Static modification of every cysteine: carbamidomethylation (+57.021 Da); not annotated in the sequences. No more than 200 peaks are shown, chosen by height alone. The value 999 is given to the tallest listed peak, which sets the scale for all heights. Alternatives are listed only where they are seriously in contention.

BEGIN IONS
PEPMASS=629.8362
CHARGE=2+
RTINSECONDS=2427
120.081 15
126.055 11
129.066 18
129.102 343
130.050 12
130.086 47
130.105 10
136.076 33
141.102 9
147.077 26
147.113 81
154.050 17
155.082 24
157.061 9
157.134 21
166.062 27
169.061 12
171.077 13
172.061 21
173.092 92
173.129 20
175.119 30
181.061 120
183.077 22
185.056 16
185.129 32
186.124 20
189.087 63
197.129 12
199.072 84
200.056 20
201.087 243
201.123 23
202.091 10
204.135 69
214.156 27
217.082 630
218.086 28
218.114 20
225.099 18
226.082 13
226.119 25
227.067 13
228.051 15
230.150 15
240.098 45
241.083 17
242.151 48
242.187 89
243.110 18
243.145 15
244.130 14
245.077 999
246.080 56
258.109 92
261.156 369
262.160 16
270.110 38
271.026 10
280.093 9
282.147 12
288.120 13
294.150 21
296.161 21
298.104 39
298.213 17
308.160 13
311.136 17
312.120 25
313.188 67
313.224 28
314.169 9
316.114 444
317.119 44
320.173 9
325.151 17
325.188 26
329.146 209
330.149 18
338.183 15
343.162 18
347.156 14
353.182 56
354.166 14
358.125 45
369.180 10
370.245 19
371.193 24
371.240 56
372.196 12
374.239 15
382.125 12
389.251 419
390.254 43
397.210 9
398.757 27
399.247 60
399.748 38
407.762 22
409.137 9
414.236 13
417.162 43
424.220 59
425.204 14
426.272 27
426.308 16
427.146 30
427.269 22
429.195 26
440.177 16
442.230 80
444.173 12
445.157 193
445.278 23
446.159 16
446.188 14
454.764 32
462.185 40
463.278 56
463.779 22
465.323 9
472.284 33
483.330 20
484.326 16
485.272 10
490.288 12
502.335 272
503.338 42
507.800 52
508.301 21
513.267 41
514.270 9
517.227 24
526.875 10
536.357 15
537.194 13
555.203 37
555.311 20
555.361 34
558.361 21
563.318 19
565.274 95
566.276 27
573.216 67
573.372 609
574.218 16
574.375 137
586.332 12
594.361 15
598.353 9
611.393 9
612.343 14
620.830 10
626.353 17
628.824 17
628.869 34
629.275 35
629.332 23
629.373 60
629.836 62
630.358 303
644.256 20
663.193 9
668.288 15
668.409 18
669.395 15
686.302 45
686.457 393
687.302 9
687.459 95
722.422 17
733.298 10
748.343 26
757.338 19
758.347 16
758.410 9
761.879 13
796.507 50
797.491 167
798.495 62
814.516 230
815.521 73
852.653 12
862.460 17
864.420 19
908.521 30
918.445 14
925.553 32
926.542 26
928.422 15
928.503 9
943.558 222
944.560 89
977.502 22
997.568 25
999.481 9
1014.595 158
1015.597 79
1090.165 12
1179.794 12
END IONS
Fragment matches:
* 129.102 = y1-H2O
* 130.086 = y1-NH3
* 130.105 = y1-H2O 13C
* 147.113 = y1
* 157.134 = int(IA-CO)
* 173.092 = int(EA-CO)
* 183.077 = int(EA-H2O)
* 185.129 = int(IA)
* 186.124 = y2-H2O
* 201.087 = int(EA)
* 202.091 = int(EA) 13C
* 204.135 = y2
* 214.156 = int(QI-CO)
* 217.082 = a2
* 218.086 = a2 13C
* 227.067 = b2-H2O
* 240.098 = int(EQ-H2O)
* 242.151 = int(QI)
* 242.187 = int(LK)
* 243.145 = y3-H2O
* 244.130 = y3-NH3
* 245.077 = b2
* 246.080 = b2 13C
* 258.109 = int(EQ)
* 261.156 = y3
* 262.160 = y3 13C
* 288.120 = a3
* 298.104 = b3-H2O
* 298.213 = int(IAL)
* 311.136 = int(AEQ-H2O)
* 313.188 = int(QIA)
* 313.224 = int(ALK)
* 316.114 = b3
* 317.119 = b3 13C
* 329.146 = int(AEQ)
* 330.149 = int(AEQ) 13C
* 353.182 = int(EQI-H2O)
* 370.245 = int(ALKG)
* 371.193 = int(EQI)
* 371.240 = y4-H2O
* 372.196 = int(EQI) 13C
* 389.251 = y4
* 390.254 = y4 13C
* 399.247 = y8-NH3++
* 399.748 = y8-NH3++ 13C
* 407.762 = y8++
* 417.162 = a4
* 426.272 = int(QIAL)
* 426.308 = int(IALK)
* 427.146 = b4-H2O
* 442.230 = int(AEQI)
* 445.157 = b4
* 446.159 = b4 13C
* 463.278 = y9-H2O++
* 463.779 = y9-H2O++ 13C
* 472.284 = y9++
* 502.335 = y5
* 503.338 = y5 13C
* 507.800 = y10++
* 508.301 = y10++ 13C
* 555.203 = b5-H2O
* 563.318 = y11-H2O++
* 573.216 = b5
* 573.372 = y6
* 574.218 = b5 13C
* 574.375 = y6 13C
* 620.830 = precursor-H2O++
* 629.836 = precursor++
* 668.288 = b6-H2O
* 686.302 = b6
* 686.457 = y7
* 687.302 = b6 13C
* 687.459 = y7 13C
* 757.338 = b7
* 758.347 = b7 13C
* 797.491 = y8-NH3
* 798.495 = y8-NH3 13C
* 814.516 = y8
* 815.521 = y8 13C
* 925.553 = y9-H2O
* 943.558 = y9
* 944.560 = y9 13C
* 997.568 = y10-NH3
* 1014.595 = y10
* 1015.597 = y10 13C
Rank 1: DEAEQIALKGGK
Probability: 50%
Not ruled out: DEAEQLALKGGK (50%)

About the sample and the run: The sample was taken from Homo sapiens. Recorded for this sample: clinical group: histologically normal; time: fetal; material: heart; extract: basic reversed-phase peptide fractionation; method: basic reversed-phase fractionation, LTQ Orbitrap Elite; fraction: 09. The spectra were recorded with HCD fragmentation.